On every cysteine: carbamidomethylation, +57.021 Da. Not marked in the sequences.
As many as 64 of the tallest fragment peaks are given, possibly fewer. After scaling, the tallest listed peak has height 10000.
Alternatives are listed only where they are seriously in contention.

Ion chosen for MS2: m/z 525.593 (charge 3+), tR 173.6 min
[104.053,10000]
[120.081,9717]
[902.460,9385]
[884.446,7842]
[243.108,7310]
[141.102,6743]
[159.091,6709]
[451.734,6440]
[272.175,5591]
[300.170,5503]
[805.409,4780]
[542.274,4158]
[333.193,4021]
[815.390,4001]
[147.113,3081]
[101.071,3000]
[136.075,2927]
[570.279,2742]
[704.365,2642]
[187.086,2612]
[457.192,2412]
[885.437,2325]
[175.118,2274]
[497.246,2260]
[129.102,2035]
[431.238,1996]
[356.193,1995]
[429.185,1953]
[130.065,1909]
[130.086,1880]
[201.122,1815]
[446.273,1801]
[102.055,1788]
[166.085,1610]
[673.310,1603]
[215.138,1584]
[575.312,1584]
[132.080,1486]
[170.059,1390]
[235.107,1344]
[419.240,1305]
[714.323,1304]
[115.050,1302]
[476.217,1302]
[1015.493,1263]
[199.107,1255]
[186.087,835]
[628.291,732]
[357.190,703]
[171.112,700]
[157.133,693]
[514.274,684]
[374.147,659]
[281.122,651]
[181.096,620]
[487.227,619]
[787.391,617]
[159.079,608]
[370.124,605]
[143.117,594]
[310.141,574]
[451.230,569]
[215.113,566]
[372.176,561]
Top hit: LWGGQMPTEELWK (very high, 99%)
Modifications: none | Matched intensity: 66% | Bonds covered: 10 of 12 | Protein match: Insulin-like peptide INSL5 (INSL5, Q9Y5Q6) | Position in protein: 93-105 | Organism: Homo sapiens | Observed mass: 1573.757 Da | Order not shown by the fragments: L1-W2, G4-Q5
Peak labels:
147.11 → y1
333.19 → y2
446.27 → y3
575.31 → y4
704.37 → y5
805.41 → y6
902.46 → y7
451.73 → y7^2
300.17 → b2
357.19 → b3
542.27 → b5
673.31 → b6
129.10 → y1-H2O
130.09 → y1-NH3
787.39 → y6-H2O
884.45 → y7-H2O
885.44 → y7-NH3
1015.49 → y8-H2O
272.18 → a2
514.27 → a5
115.05 → GG internal
171.11 → PT-CO internal
181.10 → PT-H2O internal
186.09 → GQ internal
199.11 → PT internal
243.11 → GGQ internal
372.18 → EEL internal
374.15 → GGQM internal
429.19 → WGGQ internal
457.19 → PTEE internal
570.28 → PTEEL internal
101.07 → imm(Q)
102.06 → imm(E)
104.05 → imm(M)
159.09 → imm(W)

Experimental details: Organism of origin: Homo sapiens. Conditions of this sample: material: colorectal tissue, microdissected cells (FFPE); clinical group: normal mucosa. Digestion of the proteins employed trypsin. The peptide ions were fragmented by HCD.